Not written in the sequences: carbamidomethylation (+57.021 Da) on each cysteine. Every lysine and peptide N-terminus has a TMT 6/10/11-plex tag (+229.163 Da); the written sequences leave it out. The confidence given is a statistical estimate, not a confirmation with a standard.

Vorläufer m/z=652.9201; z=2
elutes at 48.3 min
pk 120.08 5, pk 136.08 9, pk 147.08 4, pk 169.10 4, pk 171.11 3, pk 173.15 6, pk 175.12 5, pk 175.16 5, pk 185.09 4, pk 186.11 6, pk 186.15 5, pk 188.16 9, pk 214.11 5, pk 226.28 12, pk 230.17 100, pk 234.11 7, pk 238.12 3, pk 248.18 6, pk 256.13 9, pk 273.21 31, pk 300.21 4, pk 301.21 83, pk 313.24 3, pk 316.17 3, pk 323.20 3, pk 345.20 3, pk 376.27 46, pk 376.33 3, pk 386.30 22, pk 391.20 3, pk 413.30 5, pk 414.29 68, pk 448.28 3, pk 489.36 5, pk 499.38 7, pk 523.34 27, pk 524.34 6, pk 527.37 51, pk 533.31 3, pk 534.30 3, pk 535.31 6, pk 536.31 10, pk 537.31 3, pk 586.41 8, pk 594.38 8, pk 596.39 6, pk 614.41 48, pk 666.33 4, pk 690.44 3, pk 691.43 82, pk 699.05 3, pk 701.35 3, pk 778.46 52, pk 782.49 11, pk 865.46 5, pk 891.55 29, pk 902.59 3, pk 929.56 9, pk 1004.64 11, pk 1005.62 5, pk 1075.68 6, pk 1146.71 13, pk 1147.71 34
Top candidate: AILSPAFK - 99%
Monoisotopic mass: 1303.8270 Da
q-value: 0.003
Neutral mass: 1303.826 Da
Termini: one end was not made by the enzyme
Annotated peaks:
ion	m/z
y1	376.27
y2	523.34
y3	594.38
y4	691.43
y5	778.46
y6	891.55
b1	301.21
b2	414.29
b3	527.37
b4	614.41
b6	782.49
b7	929.56
b4-H2O	596.39
a1	273.21
a2	386.30
a3	499.38
a4	586.41
int. PA	169.10
int. SP	185.09
int. SPA-H2O	238.12
int. SPA	256.13
int. PAF	316.17
imm. F	120.08
tag ion	230.17

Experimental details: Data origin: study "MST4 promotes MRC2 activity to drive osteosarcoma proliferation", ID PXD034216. The sample analysed here came from Homo sapiens. Conditions of this sample: strain: SaOS-2; material: osteosarcoma cells; tmt mix: MST4 overexpression and empty vector control, three replicates each. The digestion used trypsin. These are HCD spectra acquired on Orbitrap Fusion.